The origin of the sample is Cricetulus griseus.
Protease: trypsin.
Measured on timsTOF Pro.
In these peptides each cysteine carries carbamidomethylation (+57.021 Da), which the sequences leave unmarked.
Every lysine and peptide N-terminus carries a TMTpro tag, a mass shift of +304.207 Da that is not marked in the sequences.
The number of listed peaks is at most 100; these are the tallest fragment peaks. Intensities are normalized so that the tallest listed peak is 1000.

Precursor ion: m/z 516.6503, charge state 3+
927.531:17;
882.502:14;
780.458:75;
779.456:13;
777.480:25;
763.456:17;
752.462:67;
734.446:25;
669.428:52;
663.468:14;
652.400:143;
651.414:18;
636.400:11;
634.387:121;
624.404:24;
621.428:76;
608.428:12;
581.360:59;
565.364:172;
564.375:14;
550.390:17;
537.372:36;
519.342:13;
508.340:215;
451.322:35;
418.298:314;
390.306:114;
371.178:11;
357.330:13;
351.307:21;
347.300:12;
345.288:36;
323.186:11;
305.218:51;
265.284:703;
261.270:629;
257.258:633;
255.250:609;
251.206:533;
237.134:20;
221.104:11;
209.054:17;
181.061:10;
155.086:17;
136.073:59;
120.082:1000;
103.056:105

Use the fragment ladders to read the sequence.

The precursor appears at m/z 516.6503 with charge 3+; its neutral mass is 1546.929 Da.

y fragments, read from the C-terminus, starting with one water and one proton (19.018):
y1 451.322: +432.304 = K(+304.21)
y2 508.340: +57.018 = G
y3 621.428: +113.088 = L/I
Difference between MH+ and the last y ion: 926.51 = an unread stretch

b-ion ladder, read starting at the N-terminus, from a single proton (1.007):
b1 418.298: +417.291 = L/I with the terminal +304.21
b2 565.364: +147.066 = F
b3 652.400: +87.036 = S
b4 780.458: +128.058 = Q
b5 927.531: +147.073 = F
Spacing between the final b ion and MH+ minus water: 602.39 = an unread stretch

LFSQFLGK matches; calculated mass 1546.937 Da. The steps do not tell L from I, so the letters chosen there are not shown by the ladders.

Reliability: confident, 99%
Fragment ions: immonium F (120.082); a1 (390.306); b1 (418.298); y1 (451.322); y2 (508.340); a2 (537.372); b2 (565.364); y3 (621.428); a3 (624.404); b3-H2O (634.387); b3 (652.400); a4 (752.462); b4 (780.458); b5 (927.531)